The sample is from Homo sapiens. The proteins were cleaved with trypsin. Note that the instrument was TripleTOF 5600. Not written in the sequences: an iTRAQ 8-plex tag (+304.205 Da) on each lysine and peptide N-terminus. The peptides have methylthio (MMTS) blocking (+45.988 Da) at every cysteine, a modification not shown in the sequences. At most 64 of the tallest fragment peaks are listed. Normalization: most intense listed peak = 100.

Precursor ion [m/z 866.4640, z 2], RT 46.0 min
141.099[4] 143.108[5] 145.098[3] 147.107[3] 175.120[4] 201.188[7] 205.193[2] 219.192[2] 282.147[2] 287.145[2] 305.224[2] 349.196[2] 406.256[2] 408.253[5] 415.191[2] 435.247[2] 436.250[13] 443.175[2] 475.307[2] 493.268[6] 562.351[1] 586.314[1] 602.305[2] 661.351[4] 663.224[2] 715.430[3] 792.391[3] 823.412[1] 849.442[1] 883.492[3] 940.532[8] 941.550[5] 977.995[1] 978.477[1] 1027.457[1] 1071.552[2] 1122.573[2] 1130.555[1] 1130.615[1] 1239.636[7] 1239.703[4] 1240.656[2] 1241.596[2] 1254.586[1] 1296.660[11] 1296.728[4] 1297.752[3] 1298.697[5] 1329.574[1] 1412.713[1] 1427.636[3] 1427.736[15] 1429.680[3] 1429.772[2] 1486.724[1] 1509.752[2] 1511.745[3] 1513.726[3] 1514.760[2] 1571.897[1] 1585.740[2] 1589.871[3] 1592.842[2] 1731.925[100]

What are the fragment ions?
175.12: y1
883.49: y9
940.53: y10
1071.55: y11
1239.64: y13
1296.66: y14
436.25: b1
493.27: b2
661.35: b4
792.39: b5
1130.62: b9
349.20: y7-H2O²⁺
1240.66: b11-H2O
408.25: a1

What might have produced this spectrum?
1. MGPAMGPALGAGIER, probability 99%